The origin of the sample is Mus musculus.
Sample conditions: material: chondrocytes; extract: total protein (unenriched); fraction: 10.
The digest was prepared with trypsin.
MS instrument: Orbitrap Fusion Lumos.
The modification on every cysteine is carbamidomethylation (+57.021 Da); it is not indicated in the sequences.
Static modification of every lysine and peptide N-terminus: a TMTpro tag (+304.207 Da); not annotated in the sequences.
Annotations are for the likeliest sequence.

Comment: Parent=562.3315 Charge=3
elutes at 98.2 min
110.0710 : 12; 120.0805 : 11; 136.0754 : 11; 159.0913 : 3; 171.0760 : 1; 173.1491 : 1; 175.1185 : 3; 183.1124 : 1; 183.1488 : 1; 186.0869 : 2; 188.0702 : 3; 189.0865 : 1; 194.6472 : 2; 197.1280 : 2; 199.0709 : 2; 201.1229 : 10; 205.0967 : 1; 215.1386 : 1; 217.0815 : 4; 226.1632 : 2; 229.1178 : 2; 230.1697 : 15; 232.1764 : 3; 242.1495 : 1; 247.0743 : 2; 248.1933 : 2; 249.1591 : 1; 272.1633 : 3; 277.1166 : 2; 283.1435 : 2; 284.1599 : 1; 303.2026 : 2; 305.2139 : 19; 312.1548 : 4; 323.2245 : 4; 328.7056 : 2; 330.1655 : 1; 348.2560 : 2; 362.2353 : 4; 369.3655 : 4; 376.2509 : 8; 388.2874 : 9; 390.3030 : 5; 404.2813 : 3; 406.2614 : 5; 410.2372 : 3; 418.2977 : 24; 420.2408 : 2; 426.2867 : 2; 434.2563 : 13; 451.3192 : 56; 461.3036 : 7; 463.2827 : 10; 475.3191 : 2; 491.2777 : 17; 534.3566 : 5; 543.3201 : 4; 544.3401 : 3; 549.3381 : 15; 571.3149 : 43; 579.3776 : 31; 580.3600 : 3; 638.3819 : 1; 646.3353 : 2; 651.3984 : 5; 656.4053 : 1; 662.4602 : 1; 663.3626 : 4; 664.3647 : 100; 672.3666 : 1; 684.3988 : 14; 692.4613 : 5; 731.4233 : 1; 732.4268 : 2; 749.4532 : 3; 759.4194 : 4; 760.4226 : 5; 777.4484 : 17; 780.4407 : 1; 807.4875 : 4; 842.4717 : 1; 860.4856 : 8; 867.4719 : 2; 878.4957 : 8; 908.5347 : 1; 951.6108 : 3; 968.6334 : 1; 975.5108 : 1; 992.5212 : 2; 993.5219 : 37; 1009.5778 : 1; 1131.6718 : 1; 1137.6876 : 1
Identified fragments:
* 189.0865 = internal TD-CO
* 197.1280 = internal IT-H2O
* 199.0709 = internal TD-H2O
* 201.1229 = internal DI-CO
* 215.1386 = internal IT
* 217.0815 = internal TD
* 226.1632 = y1^2+
* 229.1178 = internal DI
* 242.1495 = internal IQ
* 247.0743 = internal MD
* 305.2139 = whole tag
* 312.1548 = internal DIT-H2O
* 330.1655 = internal DIT
* 390.3030 = a1
* 418.2977 = b1
* 451.3192 = y1
* 549.3381 = b2
* 579.3776 = y2
* 664.3647 = b3
* 692.4613 = y3
* 749.4532 = a4
* 777.4484 = b4
* 807.4875 = y4
* 860.4856 = b5-H2O
* 878.4957 = b5
* 908.5347 = y5
* 975.5108 = b6-H2O
* 993.5219 = b6
Putative peptide: LMDITDIQK
Conf.: 0.99
Other possibilities: n/a
Share of listed intensity explained: 55%
Bond coverage: 8 of 8
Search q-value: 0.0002
Protein: GRAM domain-containing protein 4 (Gramd4, Q8CB44)
Position in protein: 568-576
Protein's organism: Mus musculus
Order not shown by the fragments: none